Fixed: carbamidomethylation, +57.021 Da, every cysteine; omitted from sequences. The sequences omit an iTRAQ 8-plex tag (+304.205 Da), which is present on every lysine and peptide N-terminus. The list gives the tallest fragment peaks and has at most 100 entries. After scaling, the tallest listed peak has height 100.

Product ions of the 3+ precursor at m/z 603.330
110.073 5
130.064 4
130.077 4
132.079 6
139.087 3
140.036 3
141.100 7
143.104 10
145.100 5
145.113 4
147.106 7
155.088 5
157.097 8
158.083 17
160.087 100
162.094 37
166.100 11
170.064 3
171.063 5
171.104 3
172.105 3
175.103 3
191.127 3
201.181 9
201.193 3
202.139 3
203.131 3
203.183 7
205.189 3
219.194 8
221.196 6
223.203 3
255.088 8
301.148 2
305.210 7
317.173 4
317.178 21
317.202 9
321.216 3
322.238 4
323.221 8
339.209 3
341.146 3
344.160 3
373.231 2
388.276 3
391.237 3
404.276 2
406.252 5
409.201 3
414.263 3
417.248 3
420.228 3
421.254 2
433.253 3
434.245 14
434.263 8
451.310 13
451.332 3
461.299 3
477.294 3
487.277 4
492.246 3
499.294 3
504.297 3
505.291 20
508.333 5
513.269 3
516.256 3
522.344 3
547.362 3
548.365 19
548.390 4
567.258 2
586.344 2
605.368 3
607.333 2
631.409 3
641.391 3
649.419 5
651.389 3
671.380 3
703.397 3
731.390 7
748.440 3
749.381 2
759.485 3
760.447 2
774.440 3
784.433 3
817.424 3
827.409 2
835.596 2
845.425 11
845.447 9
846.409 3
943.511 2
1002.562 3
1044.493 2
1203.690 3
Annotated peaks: 451.310 y1; 548.365 y2; 649.419 y3; 434.263 b1; 505.291 b2; 731.390 b4; 845.425 b5; 631.409 y3-H2O; 760.447 y4-NH3; 487.277 b2-H2O; 827.409 b5-H2O; 477.294 a2; 305.210 tag ion
Interpretation: EAPENWQTPK, probability 99%
Mods: only the fixed ones | Elemental formula: C67[13C]14H126N20[15N]2O24 | Theoretical neutral mass: 1806.9726 Da | Explained intensity: 17% | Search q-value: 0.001 | Protein match: Small ribosomal subunit protein mS38 (Aurkaip1, Q9DCJ7) | Residues: 185-194 | Protein's organism: Mus musculus | Neutral mass: 1806.968 Da

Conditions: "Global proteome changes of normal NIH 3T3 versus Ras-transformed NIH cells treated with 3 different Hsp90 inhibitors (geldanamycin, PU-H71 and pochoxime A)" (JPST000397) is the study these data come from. The analysed material came from Mus musculus. Recorded for this sample: material: cultured fibroblast cells; time: 24 h treatment; medium: DMEM with 10% fetal bovine serum; mixed in run: normal NIH-3T3 and Ras-transformed NIH-3T3 cells treated with vehicle (DMSO), geldanamycin, PU-H71 or pochoxime A. Enzymatic digestion was performed using trypsin. The mass spectrometer used for acquisition was TripleTOF 5600.